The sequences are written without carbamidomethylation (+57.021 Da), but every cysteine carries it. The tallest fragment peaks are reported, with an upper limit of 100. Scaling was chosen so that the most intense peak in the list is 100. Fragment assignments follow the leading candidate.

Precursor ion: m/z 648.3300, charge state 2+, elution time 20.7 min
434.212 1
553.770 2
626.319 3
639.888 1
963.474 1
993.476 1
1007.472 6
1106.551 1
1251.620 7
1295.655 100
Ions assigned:
ion	m/z
y3 +MQR	434.212
b9	993.476
y8-NH3	1007.472
y9-NH3	1106.551
y9-NH3²⁺	553.770
precursor	1295.655
Rank 1: TAVGDRYVMQR
Confidence in the match: uncertain

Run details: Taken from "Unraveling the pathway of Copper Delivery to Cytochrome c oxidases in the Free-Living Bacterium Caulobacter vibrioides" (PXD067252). Material from Caulobacter vibrioides NA1000 was analysed. Sample conditions: strain: NA1000; material: whole cells. The proteins had been digested by trypsin. Data acquired on timsTOF Pro.